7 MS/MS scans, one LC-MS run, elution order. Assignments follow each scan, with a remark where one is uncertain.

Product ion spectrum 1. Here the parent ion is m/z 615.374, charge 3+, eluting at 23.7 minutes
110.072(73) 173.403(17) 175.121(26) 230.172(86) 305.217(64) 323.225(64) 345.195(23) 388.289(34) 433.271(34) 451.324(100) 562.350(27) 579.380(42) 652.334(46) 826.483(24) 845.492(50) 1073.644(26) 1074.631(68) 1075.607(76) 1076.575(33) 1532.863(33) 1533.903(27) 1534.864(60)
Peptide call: no reliable match
Neutral mass: 1843.100 Da

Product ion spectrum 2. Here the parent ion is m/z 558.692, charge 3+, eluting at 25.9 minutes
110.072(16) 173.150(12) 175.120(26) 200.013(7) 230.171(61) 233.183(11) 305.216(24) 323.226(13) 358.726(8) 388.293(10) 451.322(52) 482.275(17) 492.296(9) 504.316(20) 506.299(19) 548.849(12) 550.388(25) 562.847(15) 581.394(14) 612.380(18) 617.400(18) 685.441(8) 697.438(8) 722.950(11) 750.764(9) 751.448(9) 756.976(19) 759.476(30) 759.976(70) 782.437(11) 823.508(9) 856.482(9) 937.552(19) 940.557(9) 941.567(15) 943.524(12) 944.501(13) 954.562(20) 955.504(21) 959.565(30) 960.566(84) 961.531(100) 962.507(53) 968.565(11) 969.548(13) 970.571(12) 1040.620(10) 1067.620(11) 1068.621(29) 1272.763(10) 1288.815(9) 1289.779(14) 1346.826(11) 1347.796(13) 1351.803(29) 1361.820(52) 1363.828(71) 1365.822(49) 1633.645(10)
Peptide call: [TMTpro]-GC[Carbamidomethyl]K[TMTpro]GLVK[TMTpro] (low)
Neutral mass: 1673.054 Da
Explained peaks: 305.216 is whole tag, 451.322 is y1+, 506.299 is b4++, 550.388 is y2+, 562.847 is b5++, 612.380 is b6++, 937.552 is b3-NH3+, 954.562 is b3+

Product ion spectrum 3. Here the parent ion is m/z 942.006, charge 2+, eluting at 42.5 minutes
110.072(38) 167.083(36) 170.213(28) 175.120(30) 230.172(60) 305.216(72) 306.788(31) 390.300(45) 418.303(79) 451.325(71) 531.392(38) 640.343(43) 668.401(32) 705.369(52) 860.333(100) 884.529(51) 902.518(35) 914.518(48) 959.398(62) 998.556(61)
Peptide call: no reliable match
Neutral mass: 1881.997 Da

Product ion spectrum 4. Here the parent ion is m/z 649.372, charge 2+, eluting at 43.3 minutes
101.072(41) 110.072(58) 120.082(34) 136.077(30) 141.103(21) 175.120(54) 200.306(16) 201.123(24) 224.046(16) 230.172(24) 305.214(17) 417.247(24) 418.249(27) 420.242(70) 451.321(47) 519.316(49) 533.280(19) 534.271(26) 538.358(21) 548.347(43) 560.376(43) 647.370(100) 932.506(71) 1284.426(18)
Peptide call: unassigned
Neutral mass: 1296.729 Da

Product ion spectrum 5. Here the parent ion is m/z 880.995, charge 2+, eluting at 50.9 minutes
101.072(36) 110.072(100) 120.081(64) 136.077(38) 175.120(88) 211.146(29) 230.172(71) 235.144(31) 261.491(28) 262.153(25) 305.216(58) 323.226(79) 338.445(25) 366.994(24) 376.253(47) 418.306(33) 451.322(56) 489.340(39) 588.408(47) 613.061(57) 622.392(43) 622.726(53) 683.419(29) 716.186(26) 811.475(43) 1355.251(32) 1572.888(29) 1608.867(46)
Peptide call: no reliable match
Neutral mass: 1759.975 Da

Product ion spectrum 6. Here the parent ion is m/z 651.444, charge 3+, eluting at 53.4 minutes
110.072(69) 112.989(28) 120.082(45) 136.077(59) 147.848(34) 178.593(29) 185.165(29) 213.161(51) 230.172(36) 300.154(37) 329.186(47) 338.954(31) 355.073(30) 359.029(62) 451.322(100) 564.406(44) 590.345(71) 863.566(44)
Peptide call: unassigned
Neutral mass: 1951.310 Da

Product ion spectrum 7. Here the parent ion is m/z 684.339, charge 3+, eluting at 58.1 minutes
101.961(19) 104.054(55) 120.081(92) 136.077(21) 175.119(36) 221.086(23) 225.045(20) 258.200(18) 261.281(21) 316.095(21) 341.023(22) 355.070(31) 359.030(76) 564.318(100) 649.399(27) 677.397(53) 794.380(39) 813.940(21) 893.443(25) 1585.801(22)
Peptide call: unidentified
Neutral mass: 2049.995 Da

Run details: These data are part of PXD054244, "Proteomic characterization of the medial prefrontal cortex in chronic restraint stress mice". Source organism: Mus musculus. Conditions of this sample: material: medial prefrontal cortex. Digestion was done with trypsin. Instrument = Orbitrap Fusion Lumos.